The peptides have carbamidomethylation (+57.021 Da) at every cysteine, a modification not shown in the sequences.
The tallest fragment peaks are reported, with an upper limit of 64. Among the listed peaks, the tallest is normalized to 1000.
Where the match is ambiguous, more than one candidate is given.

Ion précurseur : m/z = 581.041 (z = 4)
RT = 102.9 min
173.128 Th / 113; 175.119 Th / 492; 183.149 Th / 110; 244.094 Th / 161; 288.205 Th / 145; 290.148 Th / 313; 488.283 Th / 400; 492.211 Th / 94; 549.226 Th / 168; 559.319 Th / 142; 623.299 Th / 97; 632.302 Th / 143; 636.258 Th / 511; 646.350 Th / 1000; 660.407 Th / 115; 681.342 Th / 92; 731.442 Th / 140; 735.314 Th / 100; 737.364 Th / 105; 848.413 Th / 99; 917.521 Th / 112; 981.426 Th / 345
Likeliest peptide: GVNWVAFHHTNPILVSGSDDR
Reliability: 90%
Mods: none | Molecular formula: C103H153N31O31 | Calculated monoisotopic mass: 2320.1349 Da | Explained intensity: 42% | From protein: Coatomer subunit alpha (copa-1, Q9N4H7) | Order taken from the database: G1-N11, P12-I13, S18-D19
Fragment ions:
| m/z | ion |
|---|---|
| 175.12 | y1 |
| 290.15 | y2 |
| 492.21 | y4 |
| 549.23 | y5 |
| 623.30 | b11-H2O^2 |
| 632.30 | b11^2 |
| 636.26 | y6 |
| 735.31 | y7 |
| 737.36 | b13^2 |
| 848.41 | y8 |

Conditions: organism=Caenorhabditis elegans. Conditions of this sample: material: whole animals, neuronal proteins labelled by TurboID; genotype: pan-neuronal pkc-1(A160E) gain of function; pan-neuronal TurboID; time: young adult; extract: streptavidin-enriched proteins, total peptides. Digestion of the proteins employed trypsin. Which instrument and fragmentation? Q Exactive HF and HCD.